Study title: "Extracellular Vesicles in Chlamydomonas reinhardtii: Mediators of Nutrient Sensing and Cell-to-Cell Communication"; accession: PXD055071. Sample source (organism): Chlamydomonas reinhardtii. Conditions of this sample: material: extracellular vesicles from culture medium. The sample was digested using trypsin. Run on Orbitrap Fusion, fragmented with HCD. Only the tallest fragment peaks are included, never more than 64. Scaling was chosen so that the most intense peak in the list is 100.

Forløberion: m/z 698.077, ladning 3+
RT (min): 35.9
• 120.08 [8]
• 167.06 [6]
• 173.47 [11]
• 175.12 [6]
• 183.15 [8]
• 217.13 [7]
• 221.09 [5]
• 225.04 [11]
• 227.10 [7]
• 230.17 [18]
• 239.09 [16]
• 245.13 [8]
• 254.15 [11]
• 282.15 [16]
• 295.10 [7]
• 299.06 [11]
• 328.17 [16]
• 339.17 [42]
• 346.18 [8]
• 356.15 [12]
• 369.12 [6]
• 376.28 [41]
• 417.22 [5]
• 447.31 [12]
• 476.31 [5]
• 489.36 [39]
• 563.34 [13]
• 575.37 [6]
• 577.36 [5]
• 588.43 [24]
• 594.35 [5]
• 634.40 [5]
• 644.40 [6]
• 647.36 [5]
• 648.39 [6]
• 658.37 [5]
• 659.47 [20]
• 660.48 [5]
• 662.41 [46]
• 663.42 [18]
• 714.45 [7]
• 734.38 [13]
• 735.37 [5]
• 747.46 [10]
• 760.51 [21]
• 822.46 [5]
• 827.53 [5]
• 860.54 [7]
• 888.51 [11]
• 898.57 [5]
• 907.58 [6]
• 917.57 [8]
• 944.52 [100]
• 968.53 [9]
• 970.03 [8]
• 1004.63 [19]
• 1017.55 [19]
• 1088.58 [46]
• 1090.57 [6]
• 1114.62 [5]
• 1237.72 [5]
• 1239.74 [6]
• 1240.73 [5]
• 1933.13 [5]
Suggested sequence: [TMT6plex]-VFSVPEEAPFTAVLK[TMT6plex]
Confidence: 99%
Share of listed intensity explained: 46% | Bonds covered: 12 of 14 | Observed mass: 2091.209 Da
Assigned peaks: 120.08 -> immonium F, 230.17 -> tag ion, 328.17 -> int(PFT-H2O), 346.18 -> int(PFT), 356.15 -> int(PEE), 376.28 -> y1+, 417.22 -> int(APFT), 476.31 -> b2+, 489.36 -> y2+, 563.34 -> b3+, 588.43 -> y3+, 594.35 -> y9-NH3++, 644.40 -> b4-H2O+, 658.37 -> y10-H2O++, 659.47 -> y4+, 662.41 -> b4+, 760.51 -> y5+, 888.51 -> b6+, 907.58 -> y6+, 1004.63 -> y7+, 1017.55 -> b7+, 1088.58 -> b8+